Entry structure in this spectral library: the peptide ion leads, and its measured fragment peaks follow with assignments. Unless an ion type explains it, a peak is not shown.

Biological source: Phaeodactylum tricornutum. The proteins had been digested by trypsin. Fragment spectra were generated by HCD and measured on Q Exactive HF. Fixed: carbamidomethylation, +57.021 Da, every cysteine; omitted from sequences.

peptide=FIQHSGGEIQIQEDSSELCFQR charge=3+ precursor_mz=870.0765
101.07 | 459 [imm Q];
110.07 | 93 [imm H];
120.08 | 203 [imm F];
158.09 | 107 [y1-NH3];
175.12 | 470 [y1];
214.15 | 91 [internal IQ-CO];
233.16 | 231 [a2];
242.15 | 327 [internal IQ];
258.11 | 130 [internal QE];
286.15 | 91 [y2-NH3];
303.18 | 171 [y2];
373.14 | 98 [internal QED];
428.70 | 144 [b8 2+];
450.24 | 282 [y3];
498.28 | 94 [a4];
526.28 | 143 [b4];
549.27 | 104 [b10 2+];
610.28 | 496 [y4];
613.31 | 133 [b5];
723.36 | 464 [y5];
727.35 | 91 [b7];
828.40 | 96 [a8];
852.41 | 254 [y6];
856.40 | 999 [b8];
939.43 | 347 [y7];
969.48 | 518 [b9];
1026.47 | 545 [y8];
1097.54 | 584 [b10];
1141.49 | 479 [y9];
1210.62 | 142 [b11];
1252.52 | 107 [y10-H2O];
1270.54 | 451 [y10];
1380.58 | 90 [y11-H2O];
1381.57 | 195 [y11-NH3];
1398.60 | 298 [y11]
Confidence in the match: 0.99

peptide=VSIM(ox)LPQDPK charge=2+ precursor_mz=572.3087
129.10 | 228 [y1-H2O];
130.09 | 71 [y1-NH3];
147.11 | 189 [y1];
159.11 | 91 [a2];
169.10 | 56 [b2-H2O];
187.11 | 81 [b2];
226.15 | 143 [y2-H2O];
244.17 | 999 [y2];
282.18 | 86 [b3-H2O];
300.19 | 36 [b3];
330.15 | 41 [internal SIM(ox)-H2O];
341.15 | 461 [internal PQD];
348.16 | 117 [internal SIM(ox)];
359.20 | 39 [y3];
374.21 | 49 [internal IM(ox)L];
447.23 | 23 [b4];
454.23 | 94 [internal LPQD];
584.30 | 406 [y5];
697.39 | 127 [y6];
780.43 | 82 [y7-CH4SO];
844.42 | 114 [y7]
Confidence in the match: 0.99

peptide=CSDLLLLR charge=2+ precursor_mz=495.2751
133.04 | 629 [a1];
158.09 | 211 [y1-NH3];
175.12 | 999 [y1];
199.18 | 120 [internal LL-CO];
201.12 | 405 [internal DL-CO];
220.08 | 373 [a2];
227.17 | 232 [internal LL];
229.12 | 118 [internal DL];
248.07 | 110 [b2];
271.18 | 271 [y2-NH3];
288.20 | 228 [y2];
316.15 | 64 [internal SDL];
342.20 | 109 [internal DLL];
345.09 | 212 [b3-H2O];
363.10 | 312 [b3];
384.26 | 95 [y3-NH3];
401.29 | 570 [y3];
514.37 | 725 [y4];
627.45 | 652 [y5];
742.48 | 630 [y6];
829.52 | 533 [y7]
Confidence in the match: 0.99